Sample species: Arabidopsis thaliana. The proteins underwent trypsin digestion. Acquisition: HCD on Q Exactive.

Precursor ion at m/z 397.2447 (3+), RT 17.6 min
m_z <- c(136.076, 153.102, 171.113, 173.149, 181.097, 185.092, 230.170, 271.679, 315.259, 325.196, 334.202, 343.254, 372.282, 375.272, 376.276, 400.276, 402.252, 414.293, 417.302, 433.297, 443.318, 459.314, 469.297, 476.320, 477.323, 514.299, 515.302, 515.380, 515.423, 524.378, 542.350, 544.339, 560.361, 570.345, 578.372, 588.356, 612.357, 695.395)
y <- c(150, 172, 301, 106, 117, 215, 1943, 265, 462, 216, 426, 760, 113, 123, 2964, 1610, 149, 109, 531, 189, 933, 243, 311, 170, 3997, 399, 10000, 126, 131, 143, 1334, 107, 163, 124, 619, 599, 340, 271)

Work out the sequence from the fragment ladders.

With m/z 397.2447 and charge 3+, the precursor has a neutral mass of 1188.712 Da.

y ladder, read from the C-terminal end, beginning with water plus a proton (19.018):
y1 376.276: +357.258 = K(+229.16)
y2 477.323: +101.047 = T
y3 578.372: +101.049 = T
Remaining mass between the last y ion and MH+: 611.35 = a gap, not read here

b ladder, read from the N-terminal end, beginning with a proton (1.007):
b1 343.254: +342.247 = L/I with the terminal +229.16
b2 400.276: +57.022 = G
b3 515.302: +115.026 = D
b4 612.357: +97.055 = P
MH+ minus water minus the last b ion: 559.35 = a gap, not read here

So the match is (+229.16)-LGDPTTK(+229.16), and its mass works out to 1188.712 Da. Note that the steps do not separate L from I.

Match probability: 0.99
Annotated peaks: {"b3+": 515.302, "y2+": 477.323, "y1+": 376.276, "whole tag": 230.170, "b2+": 400.276, "b1+": 343.254, "y3+": 578.372, "a1+": 315.259, "b4+": 612.357, "b5-H2O+": 695.395, "y2-H2O+": 459.314, "y3-H2O+": 560.361, "a2+": 372.282}